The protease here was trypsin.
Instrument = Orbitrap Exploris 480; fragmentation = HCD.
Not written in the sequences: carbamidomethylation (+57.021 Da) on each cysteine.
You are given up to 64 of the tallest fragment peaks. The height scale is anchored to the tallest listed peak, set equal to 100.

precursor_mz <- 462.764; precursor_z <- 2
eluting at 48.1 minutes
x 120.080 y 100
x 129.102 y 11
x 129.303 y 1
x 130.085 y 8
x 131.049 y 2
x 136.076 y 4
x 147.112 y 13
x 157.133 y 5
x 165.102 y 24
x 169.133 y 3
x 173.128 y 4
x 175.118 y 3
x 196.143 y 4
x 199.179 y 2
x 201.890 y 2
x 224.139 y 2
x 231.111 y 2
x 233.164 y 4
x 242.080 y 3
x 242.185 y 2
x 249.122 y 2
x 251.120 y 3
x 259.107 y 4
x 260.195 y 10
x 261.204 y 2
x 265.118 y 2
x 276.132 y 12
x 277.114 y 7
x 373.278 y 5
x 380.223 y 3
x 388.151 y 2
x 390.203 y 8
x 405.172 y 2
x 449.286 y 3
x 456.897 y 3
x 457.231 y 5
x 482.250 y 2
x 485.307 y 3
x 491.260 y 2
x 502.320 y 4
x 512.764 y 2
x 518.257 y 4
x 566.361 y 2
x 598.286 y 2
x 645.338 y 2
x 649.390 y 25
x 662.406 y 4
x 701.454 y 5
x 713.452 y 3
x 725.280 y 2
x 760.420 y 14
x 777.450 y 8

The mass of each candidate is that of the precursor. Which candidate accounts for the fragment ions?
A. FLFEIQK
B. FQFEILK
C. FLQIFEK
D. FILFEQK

Select B (FQFEILK). Matching b and y ions: 2 for A, 7 for B, 2 for C and 2 for D.

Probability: 0.99
Explained peaks: 147.112: y1 | 260.195: y2 | 373.278: y3 | 502.320: y4 | 649.390: y5 | 777.450: y6 | 276.132: b2 | 129.102: y1-H2O | 130.085: y1-NH3 | 242.185: y2-H2O | 760.420: y6-NH3 | 380.223: y6-H2O^2+ | 259.107: b2-NH3 | 249.122: internal FE-CO | 277.114: internal FE | 390.203: internal FEI | 405.172: internal QFE | 518.257: internal QFEI | 120.080: immonium F